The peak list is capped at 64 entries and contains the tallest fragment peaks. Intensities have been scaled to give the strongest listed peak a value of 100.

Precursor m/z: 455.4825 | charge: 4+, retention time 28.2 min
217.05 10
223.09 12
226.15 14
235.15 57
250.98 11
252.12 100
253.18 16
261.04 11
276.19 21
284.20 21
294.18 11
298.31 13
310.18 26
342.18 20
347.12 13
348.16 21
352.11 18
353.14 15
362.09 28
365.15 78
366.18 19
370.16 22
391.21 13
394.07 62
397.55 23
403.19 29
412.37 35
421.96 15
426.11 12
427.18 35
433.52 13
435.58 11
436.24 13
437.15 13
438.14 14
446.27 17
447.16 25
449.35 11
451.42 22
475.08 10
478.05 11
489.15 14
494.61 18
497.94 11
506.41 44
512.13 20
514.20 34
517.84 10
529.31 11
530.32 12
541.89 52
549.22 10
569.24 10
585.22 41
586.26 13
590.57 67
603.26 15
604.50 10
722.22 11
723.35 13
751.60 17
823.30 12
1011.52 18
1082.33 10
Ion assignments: y2 +YK at 310.18, y4 +GF at 514.20, y5 +A at 585.22, y6 +H at 722.22, y7 +T at 823.30, y9 +GM at 1011.52, y9++ at 506.41, y10++ +A at 541.89, y11++ +P at 590.57, y11+++ at 394.07, b2 +NH at 252.12, b3 +I at 365.15, b4 +F at 512.13, b8++ at 433.52, b10++ +MT at 549.22, b3-H2O at 347.12, b3-NH3 at 348.16, b11+++ or y7++ at 412.37, b3 13C at 366.18, y5 13C at 586.26
ID: NHIFKPAGMTHAGFYK
Match probability: 99%
Modifications: none | Calculated monoisotopic mass: 1817.9035 Da | Mass error: -1.5 ppm | Backbone bonds with an ion: 12 of 15 | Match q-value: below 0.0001 | From protein: Putative penicillin-binding protein PbpX (pbpX, O31773) | Position in protein: 243-258 | Observed mass: 1817.901 Da

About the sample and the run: In terms of species, the sample is from Bacillus subtilis subsp. subtilis NCIB 3610 = ATCC 6051 = DSM 10. Recorded for this sample: strain: NCIB 3610; material: pellicle biofilm cells; time: 32 h. The digesting enzyme was trypsin. Fragmentation was done with HCD. Fragment masses are of low resolution, good to about 0.5 m/z.